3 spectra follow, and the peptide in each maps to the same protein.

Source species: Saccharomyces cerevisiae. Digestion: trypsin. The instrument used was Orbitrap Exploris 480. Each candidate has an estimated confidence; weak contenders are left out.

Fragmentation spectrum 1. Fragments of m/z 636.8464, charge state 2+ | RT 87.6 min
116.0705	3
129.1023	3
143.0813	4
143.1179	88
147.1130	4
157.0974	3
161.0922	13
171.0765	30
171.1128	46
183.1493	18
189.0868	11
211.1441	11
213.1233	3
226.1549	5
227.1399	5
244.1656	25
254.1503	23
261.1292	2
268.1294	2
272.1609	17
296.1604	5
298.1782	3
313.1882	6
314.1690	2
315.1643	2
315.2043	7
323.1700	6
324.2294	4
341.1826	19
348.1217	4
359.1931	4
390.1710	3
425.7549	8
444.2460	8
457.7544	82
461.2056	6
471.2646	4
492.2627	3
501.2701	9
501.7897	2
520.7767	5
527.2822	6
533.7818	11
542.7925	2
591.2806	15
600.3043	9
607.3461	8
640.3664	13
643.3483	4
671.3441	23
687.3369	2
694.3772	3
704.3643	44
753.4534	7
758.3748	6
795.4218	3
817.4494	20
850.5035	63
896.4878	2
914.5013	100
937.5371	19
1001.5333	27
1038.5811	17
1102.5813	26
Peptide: GITSPILM[Oxidation]EAPK - 99%
Annotated peaks: 129.10 -> y1-H2O, 143.12 -> a2, 147.11 -> y1, 161.09 -> int(TS-CO), 171.08 -> int(TS-H2O), 171.11 -> b2, 183.15 -> int(PI-CO), 189.09 -> int(TS), 211.14 -> int(PI), 226.15 -> y2-H2O, 227.14 -> y2-NH3, 244.17 -> y2, 254.15 -> b3-H2O, 261.13 -> int(LM[Oxidation]), 272.16 -> b3, 298.18 -> y3-NH3, 315.20 -> y3, 324.23 -> int(PIL), 341.18 -> b4-H2O, 348.12 -> int(M[Oxidation]EA), 359.19 -> b4, 390.17 -> int(LM[Oxidation]E), 425.75 -> y8-CH4SO++, 444.25 -> y4, 457.75 -> y8++, 461.21 -> int(LM[Oxidation]EA), 471.26 -> int(PILM[Oxidation]), 492.26 -> y9-H2O++, 501.27 -> y9++, 527.28 -> y5-CH4SO, 542.79 -> y10-H2O++, 591.28 -> y5, 600.30 -> int(PILM[Oxidation]E), 640.37 -> y6-CH4SO, 671.34 -> int(PILM[Oxidation]EA), 687.34 -> y6-NH3, 704.36 -> y6, 753.45 -> y7-CH4SO, 817.45 -> y7, 850.50 -> y8-CH4SO, 896.49 -> y8-H2O, 914.50 -> y8, 937.54 -> y9-CH4SO, 1001.53 -> y9, 1038.58 -> y10-CH4SO, 1102.58 -> y10

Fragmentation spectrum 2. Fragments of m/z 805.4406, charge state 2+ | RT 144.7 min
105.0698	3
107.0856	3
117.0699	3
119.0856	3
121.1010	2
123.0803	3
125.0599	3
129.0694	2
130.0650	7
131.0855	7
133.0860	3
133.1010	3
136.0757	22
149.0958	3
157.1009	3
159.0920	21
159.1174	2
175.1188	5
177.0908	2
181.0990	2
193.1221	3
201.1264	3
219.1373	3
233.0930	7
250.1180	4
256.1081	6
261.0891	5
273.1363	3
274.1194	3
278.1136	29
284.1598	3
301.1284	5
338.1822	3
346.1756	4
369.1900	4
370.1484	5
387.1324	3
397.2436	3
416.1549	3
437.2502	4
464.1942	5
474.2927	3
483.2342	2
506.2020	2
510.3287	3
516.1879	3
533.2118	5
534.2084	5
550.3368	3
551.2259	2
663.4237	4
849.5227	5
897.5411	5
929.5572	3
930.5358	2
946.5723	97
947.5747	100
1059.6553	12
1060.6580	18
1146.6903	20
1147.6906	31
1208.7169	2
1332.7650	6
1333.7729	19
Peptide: YNWSLPSVLLVYR - 99%
Annotated peaks: 136.08 -> immonium Y, 159.09 -> immonium W, 175.12 -> y1, 250.12 -> a2, 256.11 -> int(WS-H2O), 261.09 -> b2-NH3, 273.14 -> int(NW-CO), 274.12 -> int(WS), 278.11 -> b2, 284.16 -> int(PSV), 301.13 -> int(NW), 338.18 -> y2, 397.24 -> int(LPSV), 437.25 -> y3, 464.19 -> b3, 510.33 -> int(PSVLL), 533.21 -> b4-H2O, 550.34 -> y4, 551.23 -> b4, 663.42 -> y5, 849.52 -> y7, 946.57 -> y8, 947.57 -> y8 iso1, 1059.66 -> y9, 1146.69 -> y10, 1332.77 -> y11

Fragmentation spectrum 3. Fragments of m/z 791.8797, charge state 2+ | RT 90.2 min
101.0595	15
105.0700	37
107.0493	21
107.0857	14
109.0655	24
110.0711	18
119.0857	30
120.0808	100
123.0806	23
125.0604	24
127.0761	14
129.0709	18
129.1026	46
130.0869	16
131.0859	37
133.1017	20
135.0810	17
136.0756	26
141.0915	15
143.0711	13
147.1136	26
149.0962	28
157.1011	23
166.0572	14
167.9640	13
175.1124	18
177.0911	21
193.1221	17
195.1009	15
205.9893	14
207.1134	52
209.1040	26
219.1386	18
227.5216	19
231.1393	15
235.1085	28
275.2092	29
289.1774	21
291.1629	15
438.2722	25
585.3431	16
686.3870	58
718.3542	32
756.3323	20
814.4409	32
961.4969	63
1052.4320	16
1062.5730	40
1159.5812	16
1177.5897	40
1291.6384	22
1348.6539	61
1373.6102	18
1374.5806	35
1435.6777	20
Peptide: FSGNDTFQTFYKK - 99%
Annotated peaks: 120.08 -> immonium F, 129.10 -> y1-H2O, 130.09 -> y1-NH3, 136.08 -> immonium Y, 147.11 -> y1, 207.11 -> a2, 235.11 -> b2, 275.21 -> y2, 438.27 -> y3, 585.34 -> y4, 686.39 -> y5, 718.35 -> y12++, 814.44 -> y6, 1062.57 -> y8, 1159.58 -> y9-H2O, 1177.59 -> y9, 1291.64 -> y10, 1348.65 -> y11, 1435.68 -> y12

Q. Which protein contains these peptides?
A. Mitochondrial 2-oxodicarboxylate carrier 1 (ODC1, Q03028).

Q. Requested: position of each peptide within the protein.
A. GITSPILMEAPK (83-94), FSGNDTFQTFYKK (99-111), YNWSLPSVLLVYR (253-265).

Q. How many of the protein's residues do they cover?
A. Residue count: 38 covered of 310 total (12%).